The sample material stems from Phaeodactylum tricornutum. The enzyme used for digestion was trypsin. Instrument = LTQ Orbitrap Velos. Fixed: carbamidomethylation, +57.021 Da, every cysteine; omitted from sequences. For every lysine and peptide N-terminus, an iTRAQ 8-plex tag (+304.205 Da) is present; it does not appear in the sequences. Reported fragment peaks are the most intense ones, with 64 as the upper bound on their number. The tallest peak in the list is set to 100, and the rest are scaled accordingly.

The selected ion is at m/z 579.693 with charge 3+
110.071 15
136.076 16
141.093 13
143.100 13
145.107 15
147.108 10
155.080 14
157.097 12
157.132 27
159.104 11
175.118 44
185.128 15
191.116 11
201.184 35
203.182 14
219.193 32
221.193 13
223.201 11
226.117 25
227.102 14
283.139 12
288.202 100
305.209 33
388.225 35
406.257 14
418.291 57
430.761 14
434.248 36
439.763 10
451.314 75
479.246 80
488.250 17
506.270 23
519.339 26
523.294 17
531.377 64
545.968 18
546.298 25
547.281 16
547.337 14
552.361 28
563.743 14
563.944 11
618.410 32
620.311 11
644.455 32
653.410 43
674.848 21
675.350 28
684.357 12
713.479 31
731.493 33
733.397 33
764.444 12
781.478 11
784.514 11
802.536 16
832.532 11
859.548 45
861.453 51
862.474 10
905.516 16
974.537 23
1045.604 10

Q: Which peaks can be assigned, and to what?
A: 451.314 = y1; 552.361 = y2; 653.410 = y3; 439.763 = y5++; 418.291 = b1; 531.377 = b2; 644.455 = b3; 731.493 = b4; 802.536 = b5; 859.548 = b6; 764.444 = y4-NH3; 430.761 = y5-H2O++; 713.479 = b4-H2O; 784.514 = b5-H2O; 226.117 = internal AGP; 283.139 = internal GPQ; 305.209 = cleaved tag

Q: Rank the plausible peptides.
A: LLLSAGPQTTK
Reliability: 0.99
Could also be: n/a

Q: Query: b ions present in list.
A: b1, b2, b3, b4, b5 and b6.

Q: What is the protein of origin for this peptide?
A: NAD(P) transhydrogenase, mitochondrial (PHATRDRAFT_23552, B7GC36), residues 383 to 393.

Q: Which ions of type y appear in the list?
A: y1, y2, y3 and y5.